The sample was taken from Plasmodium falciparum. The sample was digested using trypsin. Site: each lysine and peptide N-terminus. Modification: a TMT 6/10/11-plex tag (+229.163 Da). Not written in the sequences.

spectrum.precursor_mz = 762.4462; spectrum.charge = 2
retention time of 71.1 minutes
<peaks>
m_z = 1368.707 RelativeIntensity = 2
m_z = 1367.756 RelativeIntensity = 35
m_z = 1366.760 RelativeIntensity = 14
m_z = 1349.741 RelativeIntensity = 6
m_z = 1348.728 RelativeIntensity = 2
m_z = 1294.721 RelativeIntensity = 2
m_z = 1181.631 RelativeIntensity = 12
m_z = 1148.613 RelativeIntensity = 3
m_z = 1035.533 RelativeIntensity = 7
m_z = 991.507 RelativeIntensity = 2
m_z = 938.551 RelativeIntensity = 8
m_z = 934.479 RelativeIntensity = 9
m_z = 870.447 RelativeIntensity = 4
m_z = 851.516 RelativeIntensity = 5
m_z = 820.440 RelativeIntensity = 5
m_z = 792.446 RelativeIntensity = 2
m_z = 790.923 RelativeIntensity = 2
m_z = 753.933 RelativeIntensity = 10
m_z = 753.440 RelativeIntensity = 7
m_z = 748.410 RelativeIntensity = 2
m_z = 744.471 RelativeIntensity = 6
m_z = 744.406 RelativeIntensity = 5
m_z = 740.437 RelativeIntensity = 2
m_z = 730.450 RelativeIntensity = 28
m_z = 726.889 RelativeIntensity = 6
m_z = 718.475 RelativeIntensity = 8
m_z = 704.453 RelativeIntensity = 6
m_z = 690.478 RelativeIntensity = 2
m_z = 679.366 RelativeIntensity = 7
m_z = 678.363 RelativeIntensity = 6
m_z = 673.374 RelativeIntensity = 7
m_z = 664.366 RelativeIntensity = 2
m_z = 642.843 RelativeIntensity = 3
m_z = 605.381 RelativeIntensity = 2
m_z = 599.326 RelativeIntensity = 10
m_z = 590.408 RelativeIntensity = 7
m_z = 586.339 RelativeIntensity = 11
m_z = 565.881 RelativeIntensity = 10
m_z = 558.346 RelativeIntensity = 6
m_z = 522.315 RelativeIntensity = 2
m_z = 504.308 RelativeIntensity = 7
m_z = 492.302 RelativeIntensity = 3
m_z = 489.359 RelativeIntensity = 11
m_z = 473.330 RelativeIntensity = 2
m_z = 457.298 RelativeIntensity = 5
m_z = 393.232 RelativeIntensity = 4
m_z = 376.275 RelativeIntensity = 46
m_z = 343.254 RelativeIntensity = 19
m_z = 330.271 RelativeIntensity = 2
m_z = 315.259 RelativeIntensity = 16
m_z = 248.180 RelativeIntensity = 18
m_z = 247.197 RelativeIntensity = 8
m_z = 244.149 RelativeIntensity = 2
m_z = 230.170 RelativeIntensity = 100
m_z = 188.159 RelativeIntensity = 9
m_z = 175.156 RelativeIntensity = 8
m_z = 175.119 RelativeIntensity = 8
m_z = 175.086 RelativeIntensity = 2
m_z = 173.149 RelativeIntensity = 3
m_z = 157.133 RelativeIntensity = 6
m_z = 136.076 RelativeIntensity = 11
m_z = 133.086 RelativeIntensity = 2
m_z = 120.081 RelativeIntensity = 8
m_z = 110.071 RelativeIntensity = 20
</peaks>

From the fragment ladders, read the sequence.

The precursor, m/z 762.4462 with charge state 2+, has neutral mass 1522.878 Da.

y ladder as read from the C-terminus, with water plus a proton (19.018) as the base:
y1 376.275: +357.257 = K(+229.16)
y2 489.359: +113.084 = L/I
y3 590.408: +101.049 = T
y4 704.453: +114.045 = N
y5 851.516: +147.063 = F
y6 938.551: +87.035 = S
y8 1181.631: +243.080 = a gap that may be D + Q, or E + N (this step gives no order)
Step from the last y ion to MH+: 342.25 = L/I with the terminal +229.16

b series, reading in from the N-terminus, initial value a proton (1.007):
b1 343.254: +342.247 = L/I with the terminal +229.16
b2 457.298: +114.044 = N
b3 586.339: +129.041 = E
b4 673.374: +87.035 = S
b5 820.440: +147.066 = F
b6 934.479: +114.039 = N
b7 1035.533: +101.054 = T
b8 1148.613: +113.080 = L/I
Last b -> MH+ - H2O (whole peptide): 357.26 = K(+229.16)

The peptide comes out as INESFNTIK, calculated mass 1522.876 Da. Caveat: nothing in these steps tells L from I.

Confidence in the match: 0.99
Ion assignments: [(120.081, "imm. F"), (230.170, "cleaved tag"), (315.259, "a1"), (343.254, "b1"), (376.275, "y1"), (457.298, "b2"), (489.359, "y2"), (558.346, "a3"), (586.339, "b3"), (590.408, "y3"), (673.374, "b4"), (704.453, "y4"), (753.440, "precursor-H2O^2+"), (753.933, "precursor-NH3^2+"), (792.446, "a5"), (820.440, "b5"), (851.516, "y5"), (934.479, "b6"), (938.551, "y6"), (1035.533, "b7"), (1148.613, "b8"), (1181.631, "y8")]